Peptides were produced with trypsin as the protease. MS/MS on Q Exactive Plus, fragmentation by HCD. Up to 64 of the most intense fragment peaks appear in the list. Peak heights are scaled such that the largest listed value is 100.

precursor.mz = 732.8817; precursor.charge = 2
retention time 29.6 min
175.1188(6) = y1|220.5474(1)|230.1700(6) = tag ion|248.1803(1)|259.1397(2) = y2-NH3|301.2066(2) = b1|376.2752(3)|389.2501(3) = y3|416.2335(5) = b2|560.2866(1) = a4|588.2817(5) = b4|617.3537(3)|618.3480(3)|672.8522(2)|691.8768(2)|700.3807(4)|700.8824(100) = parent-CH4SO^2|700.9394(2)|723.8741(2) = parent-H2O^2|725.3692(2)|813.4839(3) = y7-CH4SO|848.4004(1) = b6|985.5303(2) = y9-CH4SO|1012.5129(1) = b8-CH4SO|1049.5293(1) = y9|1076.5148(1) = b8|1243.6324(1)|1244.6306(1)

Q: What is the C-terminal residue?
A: R, arginine.

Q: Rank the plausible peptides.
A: [TMT6plex]-ADGDM[Oxidation]IVELTR (firm, 99%)

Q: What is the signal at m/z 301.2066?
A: Ion b1 is the peak at m/z 301.2066: the first residue (A), charge 1+.

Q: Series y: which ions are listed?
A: y1, y3 and y9.

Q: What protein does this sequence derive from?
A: Formate dehydrogenase-N subunit alpha (fdnG, A0A6P1ZH23), residues 639 to 649.

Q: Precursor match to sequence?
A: m/z (calc) = 732.8819; error = -0.3 ppm.